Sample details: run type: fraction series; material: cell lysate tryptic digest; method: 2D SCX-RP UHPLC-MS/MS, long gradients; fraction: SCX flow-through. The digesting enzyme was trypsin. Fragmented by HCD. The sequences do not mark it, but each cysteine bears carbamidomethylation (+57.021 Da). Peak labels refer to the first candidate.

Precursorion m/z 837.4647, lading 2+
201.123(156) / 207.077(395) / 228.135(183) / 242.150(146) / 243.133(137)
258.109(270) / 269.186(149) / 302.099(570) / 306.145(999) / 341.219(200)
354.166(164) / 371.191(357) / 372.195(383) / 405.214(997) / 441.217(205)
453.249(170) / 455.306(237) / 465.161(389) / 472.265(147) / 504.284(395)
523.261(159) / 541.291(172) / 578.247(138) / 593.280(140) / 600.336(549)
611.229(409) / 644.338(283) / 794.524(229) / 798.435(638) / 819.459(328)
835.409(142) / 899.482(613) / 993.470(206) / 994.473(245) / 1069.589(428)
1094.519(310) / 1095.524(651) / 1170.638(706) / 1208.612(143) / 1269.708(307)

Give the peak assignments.
201.123 = int(VT) | 207.077 = b1 | 306.145 = b2 | 405.214 = b3 | 504.284 = b4 | 600.336 = y6 | 644.338 = b6-H2O | 798.435 = y8 | 899.482 = y9 | 1069.589 = y11 | 1170.638 = y12 | 1269.708 = y13

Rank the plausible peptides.
[+43.0058]-YVVVTGITPTPLGEGK - 99%

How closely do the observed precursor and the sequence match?
Theory gives m/z 837.4591; the error is then +6.7 ppm.

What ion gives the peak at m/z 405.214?
What appears at m/z 405.214 is b3, namely the first 3 residues (YVV), charge 1+.